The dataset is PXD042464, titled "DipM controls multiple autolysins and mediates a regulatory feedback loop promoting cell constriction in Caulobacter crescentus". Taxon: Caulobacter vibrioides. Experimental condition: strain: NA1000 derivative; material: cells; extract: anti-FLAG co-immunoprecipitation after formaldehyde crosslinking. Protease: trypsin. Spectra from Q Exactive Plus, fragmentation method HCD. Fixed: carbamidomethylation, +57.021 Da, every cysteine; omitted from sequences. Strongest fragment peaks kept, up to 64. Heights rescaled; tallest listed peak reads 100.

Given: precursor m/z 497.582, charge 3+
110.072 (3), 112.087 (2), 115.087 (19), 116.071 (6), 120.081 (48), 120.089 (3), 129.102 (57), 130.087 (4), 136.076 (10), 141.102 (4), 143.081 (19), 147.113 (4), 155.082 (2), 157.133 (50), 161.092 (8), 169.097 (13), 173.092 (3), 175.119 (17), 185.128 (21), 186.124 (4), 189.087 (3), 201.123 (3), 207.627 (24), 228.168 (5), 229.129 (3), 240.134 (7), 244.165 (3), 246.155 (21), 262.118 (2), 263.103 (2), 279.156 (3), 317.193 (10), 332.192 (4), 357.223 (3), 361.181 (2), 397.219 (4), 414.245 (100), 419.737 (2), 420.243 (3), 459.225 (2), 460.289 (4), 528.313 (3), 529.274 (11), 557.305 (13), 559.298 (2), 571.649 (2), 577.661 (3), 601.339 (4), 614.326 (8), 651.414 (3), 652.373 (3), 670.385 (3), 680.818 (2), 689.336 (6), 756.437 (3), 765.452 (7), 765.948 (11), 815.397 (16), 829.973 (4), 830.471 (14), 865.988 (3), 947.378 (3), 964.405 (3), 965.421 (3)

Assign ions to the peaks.
- 175.119: y1
- 246.155: y2
- 317.193: y3
- 414.245: y4
- 207.627: y4²⁺
- 529.274: y5
- 201.123: b2
- 357.223: b3
- 614.326: b5
- 815.397: b7
- 229.129: y2-NH3
- 397.219: y4-NH3
- 680.818: y12-NH3²⁺
- 115.087: int(AA-CO)
- 141.102: int(PA-CO)
- 143.081: int(AA)
- 169.097: int(PA)
- 240.134: int(PAA)
- 262.118: int(NF)
- 263.103: int(FD)
- 112.087: R-NH3 immonium
- 120.081: F immonium

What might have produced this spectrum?
ISRQESNFDPAAR (prob. 99%)

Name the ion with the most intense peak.
What appears at m/z 414.245 is y4, namely the last 4 residues (PAAR), charge 1+.

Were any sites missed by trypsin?
The enzyme failed to cut after R3, giving a count of 1.

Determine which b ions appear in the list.
b2, b3, b5 and b7.

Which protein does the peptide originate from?
Soluble lytic murein transglycosylase SdpA (sdpA, A0A0H3C7P1), residues 535 to 547.